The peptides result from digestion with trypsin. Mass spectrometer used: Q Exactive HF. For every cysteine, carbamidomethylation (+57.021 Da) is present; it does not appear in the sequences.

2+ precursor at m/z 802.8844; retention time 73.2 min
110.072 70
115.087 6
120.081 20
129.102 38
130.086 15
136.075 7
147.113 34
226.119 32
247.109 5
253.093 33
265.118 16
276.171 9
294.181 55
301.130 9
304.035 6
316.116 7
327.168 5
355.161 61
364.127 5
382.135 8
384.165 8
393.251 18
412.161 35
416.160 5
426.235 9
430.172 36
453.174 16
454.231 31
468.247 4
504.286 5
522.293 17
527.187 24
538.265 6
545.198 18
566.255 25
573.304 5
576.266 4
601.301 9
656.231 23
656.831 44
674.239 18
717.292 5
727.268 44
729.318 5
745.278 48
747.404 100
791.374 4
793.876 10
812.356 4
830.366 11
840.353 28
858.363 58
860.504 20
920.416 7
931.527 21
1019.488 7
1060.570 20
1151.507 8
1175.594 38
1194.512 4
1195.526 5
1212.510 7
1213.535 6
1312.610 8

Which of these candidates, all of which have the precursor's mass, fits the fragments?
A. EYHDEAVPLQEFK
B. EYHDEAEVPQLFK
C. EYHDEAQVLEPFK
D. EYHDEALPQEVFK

Candidate D: EYHDEALPQEVFK. Count of matched b and y ions: 11 for A, 11 for B, 11 for C and 15 for D.

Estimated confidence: very high
Matched peaks: imm H = 110.072 | imm F = 120.081 | y1-18 = 129.102 | y1-17 = 130.086 | imm Y = 136.075 | y1 = 147.113 | int(PQ) = 226.119 | int(HD) = 253.093 | a2 = 265.118 | y2-18 = 276.171 | y2 = 294.181 | int(YH) = 301.130 | int(DEA) = 316.116 | int(PQE) = 355.161 | int(HDE-18) = 364.127 | int(HDE) = 382.135 | y3 = 393.251 | b3-18 = 412.161 | int(YHD) = 416.160 | b3 = 430.172 | int(HDEA) = 453.174 | int(PQEV) = 454.231 | int(LPQE) = 468.247 | y4-18 = 504.286 | y4 = 522.293 | b4-18 = 527.187 | b4 = 545.198 | int(PQEVF) = 601.301 | b5-18 = 656.231 | y11^2 = 656.831 | b5 = 674.239 | b6-18 = 727.268 | b6 = 745.278 | y6 = 747.404 | parent-18^2 = 793.876 | a7 = 830.366 | b7-18 = 840.353 | b7 = 858.363 | y8 = 931.527 | y9 = 1060.570 | y10 = 1175.594 | b10-18 = 1194.512 | b10 = 1212.510